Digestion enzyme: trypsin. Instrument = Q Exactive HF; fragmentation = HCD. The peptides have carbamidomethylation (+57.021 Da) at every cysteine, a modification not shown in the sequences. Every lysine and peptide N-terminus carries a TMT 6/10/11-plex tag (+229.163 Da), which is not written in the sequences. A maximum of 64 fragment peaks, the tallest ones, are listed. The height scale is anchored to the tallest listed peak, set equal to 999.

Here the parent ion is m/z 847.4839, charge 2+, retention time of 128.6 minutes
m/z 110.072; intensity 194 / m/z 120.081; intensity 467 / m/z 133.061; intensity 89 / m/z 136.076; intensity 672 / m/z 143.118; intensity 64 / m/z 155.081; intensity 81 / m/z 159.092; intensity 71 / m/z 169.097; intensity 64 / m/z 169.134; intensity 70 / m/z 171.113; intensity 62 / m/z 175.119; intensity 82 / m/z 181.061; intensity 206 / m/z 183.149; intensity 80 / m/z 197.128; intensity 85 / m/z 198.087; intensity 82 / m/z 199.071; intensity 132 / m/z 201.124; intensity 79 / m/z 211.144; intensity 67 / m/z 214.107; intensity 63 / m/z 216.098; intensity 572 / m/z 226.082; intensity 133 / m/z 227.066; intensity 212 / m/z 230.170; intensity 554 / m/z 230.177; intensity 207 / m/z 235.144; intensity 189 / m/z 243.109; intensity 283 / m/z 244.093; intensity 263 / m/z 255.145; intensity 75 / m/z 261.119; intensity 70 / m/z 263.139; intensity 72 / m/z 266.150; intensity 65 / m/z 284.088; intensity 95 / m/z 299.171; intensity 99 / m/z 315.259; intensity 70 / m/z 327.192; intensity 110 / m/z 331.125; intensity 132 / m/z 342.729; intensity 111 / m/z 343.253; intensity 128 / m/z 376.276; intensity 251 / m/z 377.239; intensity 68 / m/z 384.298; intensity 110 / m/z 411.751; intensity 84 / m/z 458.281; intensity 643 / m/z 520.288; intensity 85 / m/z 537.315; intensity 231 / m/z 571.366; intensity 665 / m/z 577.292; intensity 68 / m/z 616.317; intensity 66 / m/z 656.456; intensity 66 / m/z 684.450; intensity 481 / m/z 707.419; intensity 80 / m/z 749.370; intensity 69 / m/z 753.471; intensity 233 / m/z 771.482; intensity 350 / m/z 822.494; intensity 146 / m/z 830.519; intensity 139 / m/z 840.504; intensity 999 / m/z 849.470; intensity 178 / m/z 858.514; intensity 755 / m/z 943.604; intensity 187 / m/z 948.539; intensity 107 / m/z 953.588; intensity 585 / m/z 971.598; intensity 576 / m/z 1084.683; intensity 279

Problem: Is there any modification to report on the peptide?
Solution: None to report.

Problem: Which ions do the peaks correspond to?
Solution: [(133.061, "y1"), (261.119, "y2"), (343.253, "b1"), (458.281, "b2"), (571.366, "b3"), (684.450, "b4"), (771.482, "b5"), (858.514, "b6"), (971.598, "b7"), (1084.683, "b8"), (243.109, "y2-H2O"), (244.093, "y2-NH3"), (331.125, "y3-NH3"), (753.471, "b5-H2O"), (840.504, "b6-H2O"), (953.588, "b7-H2O"), (315.259, "a1"), (656.456, "a4"), (830.519, "a6"), (943.604, "a7"), (198.087, "internal SQ-H2O"), (201.124, "internal LS"), (216.098, "internal SQ"), (235.144, "internal YV-CO"), (263.139, "internal YV"), (136.076, "immonium Y"), (230.170, "whole tag")]

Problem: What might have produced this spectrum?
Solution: IDLLSSLIYVSQN
Certainty: 0.99

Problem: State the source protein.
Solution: Receptor-interacting serine/threonine-protein kinase 1 (RIPK1, Q13546), residues 659 to 671.

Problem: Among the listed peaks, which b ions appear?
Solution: b1, b2, b3, b4, b5, b6, b7 and b8.

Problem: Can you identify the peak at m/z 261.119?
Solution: m/z 261.119 = y2; the last 2 residues (QN), charge 1+.

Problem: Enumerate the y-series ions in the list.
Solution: y1 and y2.